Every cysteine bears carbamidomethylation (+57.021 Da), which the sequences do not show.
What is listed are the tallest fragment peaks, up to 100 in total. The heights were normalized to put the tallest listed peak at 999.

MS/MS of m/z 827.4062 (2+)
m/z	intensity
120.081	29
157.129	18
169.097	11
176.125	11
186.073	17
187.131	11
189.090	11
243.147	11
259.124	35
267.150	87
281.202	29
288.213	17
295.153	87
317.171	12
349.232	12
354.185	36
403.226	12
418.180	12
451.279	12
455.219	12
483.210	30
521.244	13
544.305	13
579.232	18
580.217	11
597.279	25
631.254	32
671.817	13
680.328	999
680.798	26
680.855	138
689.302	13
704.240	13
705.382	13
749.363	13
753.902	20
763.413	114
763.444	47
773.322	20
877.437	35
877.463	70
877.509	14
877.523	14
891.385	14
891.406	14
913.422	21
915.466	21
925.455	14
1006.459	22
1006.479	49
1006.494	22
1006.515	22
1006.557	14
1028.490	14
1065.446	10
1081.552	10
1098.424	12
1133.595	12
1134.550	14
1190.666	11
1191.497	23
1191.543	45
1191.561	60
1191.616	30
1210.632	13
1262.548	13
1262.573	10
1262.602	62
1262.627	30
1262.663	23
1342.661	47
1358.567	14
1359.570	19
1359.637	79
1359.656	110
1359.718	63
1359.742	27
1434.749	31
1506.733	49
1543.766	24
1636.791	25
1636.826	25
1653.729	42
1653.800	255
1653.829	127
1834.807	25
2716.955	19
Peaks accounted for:
120.081 → imm. F
169.097 → internal-PA
267.150 → a2
671.817 → y12-NH3++
680.328 → y12++
763.413 → y6
877.463 → y7
891.406 → b8
1006.494 → y8
1134.550 → y9
1191.561 → y10
1262.602 → y11
1342.661 → y12-NH3
1359.656 → y12
1506.733 → y13
1653.800 → precursor
Best candidate: FFPAGQENPQSYLR
Reliability: 0.99
Other possibilities: nothing close
PTMs: none
Precursor mass error: +1.9 ppm
Share of listed intensity explained: 52%
Cleavages seen: 8 of 13
Precursor neutral mass: 1652.798 Da

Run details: Derived from Gossypium hirsutum. Recorded for this sample: material: cottonseed meal protein isolate; treatment: gossypol removal (phosphoric acid in ethanol). The proteins were cleaved with trypsin. Acquisition was done on TripleTOF 6600.